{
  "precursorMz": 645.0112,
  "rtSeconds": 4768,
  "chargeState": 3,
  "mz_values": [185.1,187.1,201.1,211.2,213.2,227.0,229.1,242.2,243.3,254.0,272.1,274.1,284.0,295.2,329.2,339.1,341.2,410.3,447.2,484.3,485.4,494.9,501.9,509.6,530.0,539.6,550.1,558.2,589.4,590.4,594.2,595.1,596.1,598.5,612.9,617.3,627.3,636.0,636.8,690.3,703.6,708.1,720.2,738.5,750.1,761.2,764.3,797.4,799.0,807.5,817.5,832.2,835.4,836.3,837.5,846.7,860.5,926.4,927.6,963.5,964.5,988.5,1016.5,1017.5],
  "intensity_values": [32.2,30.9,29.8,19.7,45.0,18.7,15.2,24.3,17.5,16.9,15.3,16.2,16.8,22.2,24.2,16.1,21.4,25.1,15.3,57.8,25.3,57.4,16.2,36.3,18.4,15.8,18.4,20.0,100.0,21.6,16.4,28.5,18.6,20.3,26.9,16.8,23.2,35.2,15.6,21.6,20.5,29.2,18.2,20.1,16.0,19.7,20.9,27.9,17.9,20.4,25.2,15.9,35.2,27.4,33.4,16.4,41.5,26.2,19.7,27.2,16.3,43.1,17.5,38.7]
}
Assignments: 589.4 is y5; 295.2 is y5^2; 690.3 is y6; 837.5 is y7; 550.1 is y10^2; 598.5 is y11^2; 329.2 is b4; 738.5 is b9; 835.4 is b10; 750.1 is b17^2; 590.4 is y5 13C
Matches: {"AVGTPVAAAPSSSFTPGFLR": 0.90}
Formula: C88H137N23O26
Calculated monoisotopic mass: 1932.0105 Da
Error: +0.7 ppm
Backbone bonds with an ion: 7 of 19
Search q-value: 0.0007
Protein match: mRNA decay activator protein ZFP36L2 (Zfp36l2, P23949)
Taxon: Mus musculus
Precursor neutral mass: 1932.012 Da

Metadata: Source organism: Mus musculus. The sample: material: oncogene-expressing (E1A, HRas G12V) mouse embryonic fibroblasts; genotype: Rnf144b knockdown (shRNA); medium: DMEM with 10% FBS. Digestion: trypsin. Mass spectrometer Orbitrap Eclipse, fragmentation HCD. Fragment tolerance: 0.5 m/z.